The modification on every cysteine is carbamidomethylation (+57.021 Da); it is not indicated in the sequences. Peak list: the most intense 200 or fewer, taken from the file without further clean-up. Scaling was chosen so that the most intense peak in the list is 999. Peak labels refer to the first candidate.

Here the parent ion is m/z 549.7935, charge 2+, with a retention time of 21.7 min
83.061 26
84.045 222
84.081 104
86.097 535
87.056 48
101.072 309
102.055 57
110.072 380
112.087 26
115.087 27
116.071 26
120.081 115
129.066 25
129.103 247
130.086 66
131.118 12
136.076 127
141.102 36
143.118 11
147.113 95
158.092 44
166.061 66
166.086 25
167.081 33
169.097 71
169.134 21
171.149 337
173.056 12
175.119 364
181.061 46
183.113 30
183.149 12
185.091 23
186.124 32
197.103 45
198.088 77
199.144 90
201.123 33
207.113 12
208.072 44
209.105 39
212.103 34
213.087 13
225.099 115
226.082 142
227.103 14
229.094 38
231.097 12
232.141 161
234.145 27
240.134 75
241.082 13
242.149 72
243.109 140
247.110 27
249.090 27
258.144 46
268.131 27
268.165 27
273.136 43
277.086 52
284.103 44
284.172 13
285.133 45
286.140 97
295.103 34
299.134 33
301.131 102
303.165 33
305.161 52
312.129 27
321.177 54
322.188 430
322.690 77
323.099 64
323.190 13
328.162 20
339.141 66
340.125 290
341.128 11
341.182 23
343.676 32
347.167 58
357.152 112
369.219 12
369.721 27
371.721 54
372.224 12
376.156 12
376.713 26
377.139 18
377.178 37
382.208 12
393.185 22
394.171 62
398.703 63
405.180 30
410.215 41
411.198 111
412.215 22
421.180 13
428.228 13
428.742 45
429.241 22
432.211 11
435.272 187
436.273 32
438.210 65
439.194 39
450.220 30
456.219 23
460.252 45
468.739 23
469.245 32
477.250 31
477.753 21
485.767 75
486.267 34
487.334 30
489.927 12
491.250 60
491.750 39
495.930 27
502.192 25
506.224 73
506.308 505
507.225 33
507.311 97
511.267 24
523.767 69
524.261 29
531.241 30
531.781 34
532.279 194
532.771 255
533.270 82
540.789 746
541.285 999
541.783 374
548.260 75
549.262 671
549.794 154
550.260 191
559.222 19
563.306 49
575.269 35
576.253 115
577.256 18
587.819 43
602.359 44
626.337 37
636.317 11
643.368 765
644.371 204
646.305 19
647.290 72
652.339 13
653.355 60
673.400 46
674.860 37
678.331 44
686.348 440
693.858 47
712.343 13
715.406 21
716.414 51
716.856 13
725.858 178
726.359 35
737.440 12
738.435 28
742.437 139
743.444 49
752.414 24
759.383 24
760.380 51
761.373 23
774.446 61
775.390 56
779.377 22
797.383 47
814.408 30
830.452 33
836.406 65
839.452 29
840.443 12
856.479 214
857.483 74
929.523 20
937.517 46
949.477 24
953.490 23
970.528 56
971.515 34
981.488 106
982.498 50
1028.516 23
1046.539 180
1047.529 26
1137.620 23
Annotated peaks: 175.119 -> y1, 322.188 -> y2, 435.272 -> y3, 506.308 -> y4, 643.368 -> y5, 742.437 -> y6, 371.721 -> y6++, 856.479 -> y7, 428.742 -> y7++, 970.528 -> y8, 485.767 -> y8++, 243.109 -> b2, 357.152 -> b3, 456.219 -> b4, 158.092 -> y1-NH3, 305.161 -> y2-NH3, 626.337 -> y5-NH3, 839.452 -> y7-NH3, 953.490 -> y8-NH3, 477.250 -> y8-NH3++, 225.099 -> b2-H2O, 226.082 -> b2-NH3, 339.141 -> b3-H2O, 340.125 -> b3-NH3, 438.210 -> b4-H2O, 439.194 -> b4-NH3, 575.269 -> b5-H2O, 576.253 -> b5-NH3, 646.305 -> b6-H2O, 647.290 -> b6-NH3, 759.383 -> b7-H2O, 760.380 -> b7-NH3, 101.072 -> a1, 428.228 -> a4, 540.789 -> parent-H2O++, 541.285 -> parent-NH3++, 549.794 -> parent++, 209.105 -> internal HA, 229.094 -> internal NN, 328.162 -> internal NNV, 84.045 -> imm. Q-NH3, 86.097 -> imm. L/I, 87.056 -> imm. N, 110.072 -> imm. H, 112.087 -> imm. R-NH3, 120.081 -> imm. F, 323.190 -> y2 isotope, 341.128 -> b3-NH3 isotope, 372.224 -> y6++ isotope, 429.241 -> y7++ isotope, 436.273 -> y3 isotope, 477.753 -> y8-NH3++ isotope, 486.267 -> y8++ isotope, 507.311 -> y4 isotope, 541.783 -> parent-NH3++ isotope, 577.256 -> b5-NH3 isotope, 644.371 -> y5 isotope, 743.444 -> y6 isotope, 761.373 -> b7-NH3 isotope, 840.443 -> y7-NH3 isotope, 857.483 -> y7 isotope, 971.515 -> y8 isotope
Sequence: QNNVHALFR
Conf.: 0.99
Formula: C48H75N17O13
Monoisotopic mass: 1097.5730 Da
Share of listed intensity explained: 53%
From protein: 5-carboxymethyl-2-hydroxymuconate Delta-isomerase (GPY51_03470, A0A6L9JGJ0)
Location: 118-126
Species: Photorhabdus laumondii
Precursor neutral mass: 1097.572 Da
Order taken from the database: none
Further peaks fit a co-eluting peptide: YHPNSLYTADAIKR [z=3] - 301.131 -> b2, 487.334 -> y4, 602.359 -> y5, 673.400 -> y6, 712.343 -> b6, 774.446 -> y7, 937.517 -> y8, 1137.620 -> y10

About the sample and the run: Sample from Photorhabdus laumondii. Digest: trypsin. Analysis was carried out on Q Exactive.